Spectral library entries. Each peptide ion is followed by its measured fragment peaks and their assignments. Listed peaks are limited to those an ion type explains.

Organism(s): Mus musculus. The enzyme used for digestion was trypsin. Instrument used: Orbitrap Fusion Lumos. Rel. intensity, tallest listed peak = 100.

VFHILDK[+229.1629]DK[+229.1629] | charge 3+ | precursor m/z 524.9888
110.071(33) (imm(H))
120.081(10) (imm(F))
219.149(7) (a2+)
223.155(23) (int. HI-CO)
230.170(13) (tag ion)
251.150(11) (int. HI)
257.140(3) (int. FH-CO)
285.135(12) (int. FH)
366.193(7) (b3-H2O+)
376.276(16) (y1+)
384.203(30) (b3+)
398.219(4) (int. FHI)
424.784(28) (y3++)
442.943(25) (y7+++)
469.292(1) (a4+)
473.292(2) (y2-H2O+)
482.298(24) (y4++)
491.303(5) (y2+)
491.966(3) (y8+++)
497.287(3) (b4+)
538.840(100) (y5++)
595.382(75) (y6++)
663.911(17) (y7++)
701.403(4) (int. LDK[+229.1629]D)
737.445(2) (y8++)
963.587(2) (y4+)
1076.672(2) (y5+)
Posterior probability: 99%

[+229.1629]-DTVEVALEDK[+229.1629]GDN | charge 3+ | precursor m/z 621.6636
102.055(6) (imm(E))
133.061(16) (y1+)
230.170(55) (tag ion)
287.099(4) (y3-H2O+)
345.197(5) (b1+)
446.245(9) (b2+)
473.291(6) (int. DK[+229.1629])
530.314(7) (int. DK[+229.1629]G)
545.313(19) (b3+)
602.334(7) (int. EDK[+229.1629])
645.340(18) (y4-NH3+)
646.359(5) (a4+)
662.367(15) (y4+)
674.356(100) (b4+)
715.419(4) (int. LEDK[+229.1629])
745.428(5) (a5+)
760.367(10) (y5-NH3+)
773.424(59) (b5+)
777.393(30) (y5+)
779.940(14) (b10++)
844.460(60) (b6+)
865.963(8) (b12++)
888.424(9) (y6-H2O+)
889.413(10) (y6-NH3+)
906.436(30) (y6+)
957.544(7) (b7+)
1002.495(5) (y7-NH3+)
1019.519(11) (y7+)
1090.560(5) (y8+)
1201.612(5) (b9+)
Posterior probability: 99%